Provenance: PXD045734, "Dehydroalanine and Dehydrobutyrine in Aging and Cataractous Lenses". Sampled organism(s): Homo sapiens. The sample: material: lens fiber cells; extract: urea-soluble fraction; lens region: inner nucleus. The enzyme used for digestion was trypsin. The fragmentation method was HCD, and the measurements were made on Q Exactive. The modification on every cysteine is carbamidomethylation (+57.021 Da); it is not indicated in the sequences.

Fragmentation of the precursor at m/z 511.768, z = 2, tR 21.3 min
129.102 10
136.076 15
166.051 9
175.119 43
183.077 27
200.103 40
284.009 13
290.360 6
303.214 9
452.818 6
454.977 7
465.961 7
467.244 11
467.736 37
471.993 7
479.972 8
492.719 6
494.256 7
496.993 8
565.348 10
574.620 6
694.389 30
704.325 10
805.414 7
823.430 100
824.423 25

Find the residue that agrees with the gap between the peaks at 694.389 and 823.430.
Peak-to-peak difference 129.041; matches glutamate (E), residue mass 129.043.

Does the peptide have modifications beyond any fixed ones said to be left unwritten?
No, nothing to report.

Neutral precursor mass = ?
1021.521 Da, found by subtracting 1.00728 from the m/z and multiplying the difference by 2.

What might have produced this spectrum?
AQEEYVKR [confident, 99%]

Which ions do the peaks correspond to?
* 823.430 = y6
* 175.119 = y1
* 200.103 = b2
* 467.736 = y7-NH3 2+
* 694.389 = y5
* 183.077 = b2-NH3
* 136.076 = imm. Y
* 467.244 = y7-H2O 2+
* 565.348 = y4
* 303.214 = y2
* 805.414 = y6-H2O

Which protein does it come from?
Fructose-bisphosphate aldolase A (ALDOA, P04075), residues 324 to 331.

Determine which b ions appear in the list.
b2.